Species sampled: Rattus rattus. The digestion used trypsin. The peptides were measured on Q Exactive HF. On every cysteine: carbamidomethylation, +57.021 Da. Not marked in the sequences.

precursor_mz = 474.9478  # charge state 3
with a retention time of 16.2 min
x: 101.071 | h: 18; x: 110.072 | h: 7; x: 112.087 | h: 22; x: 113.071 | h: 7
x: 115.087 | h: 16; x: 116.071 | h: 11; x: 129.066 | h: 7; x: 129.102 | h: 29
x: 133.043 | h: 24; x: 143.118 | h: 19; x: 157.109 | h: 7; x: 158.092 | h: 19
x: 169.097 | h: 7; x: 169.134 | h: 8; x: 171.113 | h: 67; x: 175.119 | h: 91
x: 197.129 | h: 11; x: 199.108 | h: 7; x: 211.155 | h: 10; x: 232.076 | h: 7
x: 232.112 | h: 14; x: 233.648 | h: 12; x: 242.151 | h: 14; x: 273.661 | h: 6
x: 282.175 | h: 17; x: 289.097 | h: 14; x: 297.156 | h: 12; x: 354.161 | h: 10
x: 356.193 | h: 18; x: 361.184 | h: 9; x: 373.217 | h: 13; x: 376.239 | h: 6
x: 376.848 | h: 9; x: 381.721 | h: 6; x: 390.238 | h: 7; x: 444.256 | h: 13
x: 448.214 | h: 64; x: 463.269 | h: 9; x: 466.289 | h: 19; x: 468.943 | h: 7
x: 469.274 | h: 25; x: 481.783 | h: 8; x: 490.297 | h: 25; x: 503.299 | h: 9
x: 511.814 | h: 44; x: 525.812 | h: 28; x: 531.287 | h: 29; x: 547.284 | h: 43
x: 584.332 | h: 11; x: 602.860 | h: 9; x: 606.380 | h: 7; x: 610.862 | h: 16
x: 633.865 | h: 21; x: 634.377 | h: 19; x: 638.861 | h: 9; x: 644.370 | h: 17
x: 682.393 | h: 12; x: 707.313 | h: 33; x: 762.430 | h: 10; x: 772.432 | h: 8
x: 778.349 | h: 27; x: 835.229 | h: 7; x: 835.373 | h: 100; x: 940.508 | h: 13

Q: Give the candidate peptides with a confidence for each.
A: RVARPAQLSAPTR
How sure: almost certain, 99%

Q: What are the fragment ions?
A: imm. Q = 101.071, imm. R-NH3 = 112.087, y1-H2O = 157.109, y1-NH3 = 158.092, y1 = 175.119, b4-NH3 2+ = 233.648, b5-NH3 2+ = 282.175, PAQ internal = 297.156, y3-NH3 = 356.193, y3 = 373.217, b7-NH3 2+ = 381.721, b7 2+ = 390.238, y4 = 444.256, b4-NH3 = 466.289, precursor-H2O 3+ = 468.943, precursor-NH3 3+ = 469.274, b9-NH3 2+ = 481.783, b9 2+ = 490.297, b10 2+ = 525.812, y5 = 531.287, y11 2+ = 584.332, y12 2+ = 633.865, b6-NH3 = 634.377, y6 = 644.370, b7-NH3 = 762.430, y7 = 772.432, y9 = 940.508

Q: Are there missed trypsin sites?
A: 1 (after R1).

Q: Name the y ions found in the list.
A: y1, y3, y4, y5, y6, y7, y9, y11 and y12.

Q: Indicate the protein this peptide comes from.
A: Collagen type XI alpha 2 chain (Col11a2, A0ABK0M6S3, Rattus norvegicus), residues 198 to 210.

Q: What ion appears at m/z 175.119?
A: At m/z 175.119: y1, corresponding to the last residue (R), charge 1+.